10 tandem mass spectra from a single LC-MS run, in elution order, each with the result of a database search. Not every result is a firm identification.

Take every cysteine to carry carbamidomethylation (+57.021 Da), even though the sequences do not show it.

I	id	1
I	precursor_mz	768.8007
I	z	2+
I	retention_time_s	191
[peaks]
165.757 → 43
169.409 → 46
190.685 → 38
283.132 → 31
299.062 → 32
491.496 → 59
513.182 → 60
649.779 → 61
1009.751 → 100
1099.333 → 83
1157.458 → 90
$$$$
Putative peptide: TFMSAGMENCTCK
Estimated confidence: 50%
Other contenders: none close
Ions assigned:
y10 1157.458

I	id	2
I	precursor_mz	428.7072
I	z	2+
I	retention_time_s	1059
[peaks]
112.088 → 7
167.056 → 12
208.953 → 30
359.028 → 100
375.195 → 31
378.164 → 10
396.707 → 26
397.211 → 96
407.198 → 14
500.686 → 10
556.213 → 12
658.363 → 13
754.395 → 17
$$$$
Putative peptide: unidentified

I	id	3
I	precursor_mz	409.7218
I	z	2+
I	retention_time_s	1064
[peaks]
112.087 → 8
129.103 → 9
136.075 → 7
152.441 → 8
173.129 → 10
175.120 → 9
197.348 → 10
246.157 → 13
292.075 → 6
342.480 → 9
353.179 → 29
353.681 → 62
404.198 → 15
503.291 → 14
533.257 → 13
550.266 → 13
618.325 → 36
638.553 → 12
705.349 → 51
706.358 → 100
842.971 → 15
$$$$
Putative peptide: ISDKEAR
Estimated confidence: 90%
Other contenders: none close
Intensity explained: 38%
Ions assigned:
y6 705.349
y5 618.325
y6++ 353.179
y4 503.291
y2 246.157
a2 173.129
y1 175.120
imm R-NH3 112.087

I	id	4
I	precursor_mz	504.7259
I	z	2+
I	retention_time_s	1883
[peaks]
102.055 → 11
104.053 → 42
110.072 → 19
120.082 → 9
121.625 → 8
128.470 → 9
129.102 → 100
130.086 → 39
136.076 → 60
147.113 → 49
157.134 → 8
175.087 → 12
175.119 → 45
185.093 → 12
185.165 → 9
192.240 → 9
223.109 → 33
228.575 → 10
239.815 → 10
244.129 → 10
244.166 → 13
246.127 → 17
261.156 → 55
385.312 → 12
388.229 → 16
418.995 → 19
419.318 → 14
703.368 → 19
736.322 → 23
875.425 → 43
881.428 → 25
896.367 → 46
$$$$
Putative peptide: no peptide assigned

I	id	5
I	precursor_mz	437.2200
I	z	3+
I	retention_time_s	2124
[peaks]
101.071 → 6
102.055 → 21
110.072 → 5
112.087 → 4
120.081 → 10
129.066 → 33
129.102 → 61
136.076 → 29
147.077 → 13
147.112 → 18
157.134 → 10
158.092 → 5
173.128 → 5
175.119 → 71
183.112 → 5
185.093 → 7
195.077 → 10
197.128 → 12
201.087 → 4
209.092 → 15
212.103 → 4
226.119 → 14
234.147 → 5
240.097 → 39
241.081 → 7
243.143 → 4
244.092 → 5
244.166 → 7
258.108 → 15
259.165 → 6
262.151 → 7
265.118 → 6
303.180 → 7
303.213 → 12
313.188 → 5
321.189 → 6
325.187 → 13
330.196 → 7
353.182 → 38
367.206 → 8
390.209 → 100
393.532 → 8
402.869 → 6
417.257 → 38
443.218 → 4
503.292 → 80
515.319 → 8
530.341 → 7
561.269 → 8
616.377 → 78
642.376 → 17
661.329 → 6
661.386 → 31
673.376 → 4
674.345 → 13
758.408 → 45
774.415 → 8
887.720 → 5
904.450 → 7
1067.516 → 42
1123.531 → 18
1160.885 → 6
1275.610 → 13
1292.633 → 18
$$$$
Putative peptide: none found

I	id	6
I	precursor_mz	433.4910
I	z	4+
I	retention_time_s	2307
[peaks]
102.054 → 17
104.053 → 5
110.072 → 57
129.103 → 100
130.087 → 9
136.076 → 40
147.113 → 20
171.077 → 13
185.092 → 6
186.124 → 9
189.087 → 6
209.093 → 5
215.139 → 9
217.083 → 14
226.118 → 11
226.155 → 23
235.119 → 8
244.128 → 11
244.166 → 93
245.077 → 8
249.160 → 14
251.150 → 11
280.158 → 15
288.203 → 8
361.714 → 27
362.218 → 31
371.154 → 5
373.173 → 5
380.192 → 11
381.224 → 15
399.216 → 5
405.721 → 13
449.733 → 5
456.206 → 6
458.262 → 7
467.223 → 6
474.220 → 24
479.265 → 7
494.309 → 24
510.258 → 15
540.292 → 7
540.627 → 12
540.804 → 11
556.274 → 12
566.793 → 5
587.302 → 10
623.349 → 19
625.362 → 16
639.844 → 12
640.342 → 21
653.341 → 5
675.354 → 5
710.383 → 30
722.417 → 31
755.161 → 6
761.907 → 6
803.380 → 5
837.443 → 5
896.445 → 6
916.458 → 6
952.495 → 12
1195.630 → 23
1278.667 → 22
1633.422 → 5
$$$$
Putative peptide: LPDKPSGEGKPPAAAAPK
Estimated confidence: 60%
Other contenders: none close
Ions assigned:
y1-H2O 129.103
y2 244.166
y8 722.417
y8++ 361.714
y2-H2O 226.155
y1 147.113
imm E 102.054
y7 625.362
y1-NH3 130.087
Probably mixed in: TDKELSELHPK (3+), giving b2 217.083, y3 381.224, b4 474.220, y4 494.309, b5 587.302, y5 623.349, y6 710.383, b7 803.380, b8 916.458, y10 1195.630

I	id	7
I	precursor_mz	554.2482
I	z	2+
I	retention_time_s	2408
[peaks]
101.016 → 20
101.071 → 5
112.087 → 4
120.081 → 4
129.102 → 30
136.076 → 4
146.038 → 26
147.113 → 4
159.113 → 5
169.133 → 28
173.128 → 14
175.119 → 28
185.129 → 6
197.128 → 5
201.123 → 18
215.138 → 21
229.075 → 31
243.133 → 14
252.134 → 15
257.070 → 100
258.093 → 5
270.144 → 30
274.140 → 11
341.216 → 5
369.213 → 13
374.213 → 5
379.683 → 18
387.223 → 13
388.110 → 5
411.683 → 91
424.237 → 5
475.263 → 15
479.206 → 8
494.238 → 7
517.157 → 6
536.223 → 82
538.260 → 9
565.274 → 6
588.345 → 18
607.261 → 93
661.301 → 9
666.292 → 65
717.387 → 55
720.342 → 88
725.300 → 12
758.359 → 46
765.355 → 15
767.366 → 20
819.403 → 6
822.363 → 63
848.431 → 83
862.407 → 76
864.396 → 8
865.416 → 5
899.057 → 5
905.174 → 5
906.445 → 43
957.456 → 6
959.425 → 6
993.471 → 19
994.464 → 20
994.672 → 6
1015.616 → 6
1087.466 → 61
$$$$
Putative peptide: GDIPCVM[+15.9949]SGR
Estimated confidence: 70%
Other contenders: none close
Ions assigned:
y7++ 411.683
y7 822.363
y7-CH4SO 758.359
y1 175.119
y7-CH4SO++ 379.683
y6 725.300
y5-H2O++ 274.140
y5 565.274
imm R-NH3 112.087
Probably mixed in: ISSVLAGGSCR (2+), giving b2 201.123, b4 387.223, y4 479.206, y5 536.223, y6 607.261, y7 720.342, y9 906.445, y10 993.471

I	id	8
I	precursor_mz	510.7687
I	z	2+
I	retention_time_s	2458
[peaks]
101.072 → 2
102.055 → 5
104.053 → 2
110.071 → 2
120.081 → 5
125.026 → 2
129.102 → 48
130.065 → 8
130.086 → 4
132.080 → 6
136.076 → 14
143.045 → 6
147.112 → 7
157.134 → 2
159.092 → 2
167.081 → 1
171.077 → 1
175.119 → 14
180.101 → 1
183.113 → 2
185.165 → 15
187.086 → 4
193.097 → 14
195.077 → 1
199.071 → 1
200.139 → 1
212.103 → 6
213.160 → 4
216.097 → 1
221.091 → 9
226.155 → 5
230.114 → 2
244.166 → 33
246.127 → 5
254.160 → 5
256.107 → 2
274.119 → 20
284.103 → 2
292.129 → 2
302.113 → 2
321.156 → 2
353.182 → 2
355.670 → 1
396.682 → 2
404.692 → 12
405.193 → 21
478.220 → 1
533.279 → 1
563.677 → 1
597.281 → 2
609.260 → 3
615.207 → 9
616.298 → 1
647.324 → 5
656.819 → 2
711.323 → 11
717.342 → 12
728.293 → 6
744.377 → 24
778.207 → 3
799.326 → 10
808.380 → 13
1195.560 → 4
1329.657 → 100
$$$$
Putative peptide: VIPNQM[+15.9949]FR
Estimated confidence: 65%
Other contenders: none close
Ions assigned:
y6-CH4SO 744.377
a2 185.165
y1 175.119
y6 808.380
y6++ 404.692
y5 711.323
y5-CH4SO 647.324
imm F 120.081
b2 213.160
imm M 104.053
y4 597.281
imm Q 101.072

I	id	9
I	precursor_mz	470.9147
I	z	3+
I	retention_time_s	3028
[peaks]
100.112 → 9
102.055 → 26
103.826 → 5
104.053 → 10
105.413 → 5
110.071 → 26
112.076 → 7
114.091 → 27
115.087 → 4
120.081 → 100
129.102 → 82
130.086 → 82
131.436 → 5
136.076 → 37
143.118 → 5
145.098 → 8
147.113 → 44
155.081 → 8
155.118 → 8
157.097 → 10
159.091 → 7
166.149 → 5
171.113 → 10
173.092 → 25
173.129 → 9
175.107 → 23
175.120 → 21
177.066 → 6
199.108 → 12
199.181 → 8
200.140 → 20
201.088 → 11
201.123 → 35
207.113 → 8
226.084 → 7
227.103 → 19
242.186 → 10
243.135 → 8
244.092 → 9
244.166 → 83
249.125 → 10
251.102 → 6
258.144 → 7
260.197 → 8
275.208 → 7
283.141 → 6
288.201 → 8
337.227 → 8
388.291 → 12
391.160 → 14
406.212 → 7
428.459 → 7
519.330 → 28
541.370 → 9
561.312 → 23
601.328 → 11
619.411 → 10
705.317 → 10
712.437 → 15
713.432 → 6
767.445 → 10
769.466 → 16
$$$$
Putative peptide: TTAENEFVMLKK
Estimated confidence: 70%
Other contenders: none close
Ions assigned:
imm F 120.081
y1-H2O 129.102
y1-NH3 130.086
y1 147.113
y4 519.330
imm E 102.055
a2 175.107
NEF internal 391.160
y3 388.291
imm M 104.053
y2 275.208

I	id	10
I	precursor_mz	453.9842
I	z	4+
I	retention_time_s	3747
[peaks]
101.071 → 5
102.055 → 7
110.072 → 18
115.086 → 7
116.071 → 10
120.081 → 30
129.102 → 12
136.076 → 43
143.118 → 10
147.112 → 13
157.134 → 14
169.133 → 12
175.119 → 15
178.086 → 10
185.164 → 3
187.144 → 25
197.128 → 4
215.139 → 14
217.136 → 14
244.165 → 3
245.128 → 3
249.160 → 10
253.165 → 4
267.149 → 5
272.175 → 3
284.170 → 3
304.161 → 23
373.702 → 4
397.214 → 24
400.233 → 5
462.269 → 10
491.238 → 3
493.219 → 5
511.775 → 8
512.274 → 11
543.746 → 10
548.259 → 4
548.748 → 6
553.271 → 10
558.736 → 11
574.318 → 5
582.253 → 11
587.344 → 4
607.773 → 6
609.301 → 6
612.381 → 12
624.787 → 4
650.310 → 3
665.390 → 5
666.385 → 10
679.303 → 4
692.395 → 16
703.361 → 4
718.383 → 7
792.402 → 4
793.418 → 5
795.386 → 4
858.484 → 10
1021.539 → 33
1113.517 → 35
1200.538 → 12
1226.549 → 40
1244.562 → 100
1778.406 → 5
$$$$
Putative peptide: SLHEDPLYIGLRDER
Estimated confidence: 65%
Other contenders: none close
Ions assigned:
imm Y 136.076
y8 1021.539
y2 304.161
imm H 110.072
y1 175.119
b5 582.253
y7 858.484
imm E 102.055
b6 679.303
b7 792.402

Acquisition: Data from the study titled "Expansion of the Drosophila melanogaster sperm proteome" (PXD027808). The origin of the sample is Drosophila melanogaster. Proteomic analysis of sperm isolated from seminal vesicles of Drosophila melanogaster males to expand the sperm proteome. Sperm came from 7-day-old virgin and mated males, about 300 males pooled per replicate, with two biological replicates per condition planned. Conditions of this sample: strain: w1118; material: sperm from seminal vesicles; time: 7 days old; medium: cornmeal medium. The peptides result from digestion with trypsin. Instrument for these spectra: Q Exactive.